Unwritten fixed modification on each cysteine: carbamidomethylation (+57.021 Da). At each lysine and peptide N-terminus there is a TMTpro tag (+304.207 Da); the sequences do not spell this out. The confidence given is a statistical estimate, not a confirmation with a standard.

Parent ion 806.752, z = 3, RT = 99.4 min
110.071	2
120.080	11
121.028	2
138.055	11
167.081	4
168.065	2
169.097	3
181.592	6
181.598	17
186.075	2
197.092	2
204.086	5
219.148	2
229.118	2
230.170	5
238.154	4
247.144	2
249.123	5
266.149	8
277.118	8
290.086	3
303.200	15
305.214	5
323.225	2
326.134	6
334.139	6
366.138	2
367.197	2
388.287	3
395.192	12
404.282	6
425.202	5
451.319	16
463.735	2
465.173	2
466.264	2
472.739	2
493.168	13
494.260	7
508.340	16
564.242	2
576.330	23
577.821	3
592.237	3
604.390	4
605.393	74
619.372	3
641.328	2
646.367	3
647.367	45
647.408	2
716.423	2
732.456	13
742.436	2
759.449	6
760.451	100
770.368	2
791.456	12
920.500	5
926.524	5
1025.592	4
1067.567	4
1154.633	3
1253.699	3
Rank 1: VGDAIPS(ph)VEVFEGEPGK
Probability correct: 99%
Modifications: phosphorylation on S7; Molecular formula: C93[13C]14H171N20[15N]4O36P; Backbone bonds with an ion: 10 of 16; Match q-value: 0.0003; Source protein: Peroxiredoxin-5, mitochondrial (Prdx5, P99029); Position in protein: 54-70; Organism: Mus musculus; Observed mass: 2417.234 Da; Order not fixed by the main ion series: G2-D3, P6-V10, G13-E14
Identified fragments: 120.08 [immonium F]; 219.15 [int(VF-CO)]; 229.12 [int(VE)]; 247.14 [int(VF)]; 249.12 [int(FE-CO)]; 277.12 [int(FE)]; 303.20 [y(3)++]; 305.21 [intact tag]; 334.14 [int(FEG)]; 404.28 [b(1)]; 451.32 [y(1)]; 493.17 [int(PS(ph)VE)]; 508.34 [y(2)]; 576.33 [b(3)]; 592.24 [int(PS(ph)VEV)]; 605.39 [y(3)]; 619.37 [a(4)]; 647.37 [b(4)]; 716.42 [y(4)-H2O]; 732.46 [a(5)]; 742.44 [b(5)-H2O]; 760.45 [b(5)]; 791.46 [y(5)]; 920.50 [y(6)]; 926.52 [b(7)-H3PO4]; 1025.59 [b(8)-H3PO4]; 1067.57 [y(7)]; 1154.63 [b(9)-H3PO4]; 1253.70 [b(10)-H3PO4]

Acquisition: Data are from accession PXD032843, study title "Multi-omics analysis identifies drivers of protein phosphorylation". Source organism: Mus musculus. Sample details: strain: Collaborative Cross strains (mixed in multiplex); material: heart; treatment: fasted 6 hours; extract: Fe-NTA phosphopeptide enrichment; multiplexed samples: male and female mice of 58 Collaborative Cross strains plus pooled reference. The protein sample was treated with trypsin for digestion. Fragmentation used: HCD.